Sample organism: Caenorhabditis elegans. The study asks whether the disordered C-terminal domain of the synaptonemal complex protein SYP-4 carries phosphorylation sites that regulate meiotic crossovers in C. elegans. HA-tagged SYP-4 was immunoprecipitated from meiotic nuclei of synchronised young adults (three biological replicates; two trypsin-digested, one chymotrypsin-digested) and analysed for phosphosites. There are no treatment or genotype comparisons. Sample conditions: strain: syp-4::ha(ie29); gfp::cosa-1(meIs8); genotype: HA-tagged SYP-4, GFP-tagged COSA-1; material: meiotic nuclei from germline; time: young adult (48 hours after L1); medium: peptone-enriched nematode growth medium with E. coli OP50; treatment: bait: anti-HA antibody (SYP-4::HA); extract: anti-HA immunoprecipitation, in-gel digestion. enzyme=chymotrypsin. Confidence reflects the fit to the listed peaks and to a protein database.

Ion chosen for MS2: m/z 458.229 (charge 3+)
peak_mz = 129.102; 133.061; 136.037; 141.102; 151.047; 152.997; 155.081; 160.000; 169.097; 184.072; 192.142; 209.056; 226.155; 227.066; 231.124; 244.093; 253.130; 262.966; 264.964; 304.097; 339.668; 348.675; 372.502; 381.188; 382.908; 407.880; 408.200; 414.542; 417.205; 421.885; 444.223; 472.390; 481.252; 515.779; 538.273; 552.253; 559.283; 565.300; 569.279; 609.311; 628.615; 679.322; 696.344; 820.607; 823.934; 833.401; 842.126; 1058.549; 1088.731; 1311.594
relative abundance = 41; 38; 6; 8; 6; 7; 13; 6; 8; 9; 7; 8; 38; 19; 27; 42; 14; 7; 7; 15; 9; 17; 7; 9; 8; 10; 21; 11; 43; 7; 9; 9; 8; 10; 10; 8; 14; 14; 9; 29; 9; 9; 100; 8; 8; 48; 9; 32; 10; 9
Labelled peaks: 141.10: internal AP-CO; 169.10: internal AP; 226.16: internal PK; 227.07: b2-NH3; 244.09: b2; 253.13: y2; 339.67: y6-H2O(2+); 348.68: y6(2+); 408.20: y7-H2O(2+); 417.21: y7(2+); 444.22: internal SAER; 481.25: y8(2+); 538.27: y4; 565.30: y10(2+); 609.31: y5; 679.32: y6-NH3; 696.34: y6; 833.40: y7; 1058.55: y9
Proposed peptide: DQAPKHSAERPH - 0.99
PTMs: none
Formula: C57H89N21O19
Bond coverage: 8 of 11
From protein: CID domain-containing protein (tag-65, G5ED97)
Position in protein: 323-334
Precursor neutral mass: 1371.665 Da
Cleavage: one end was not made by the enzyme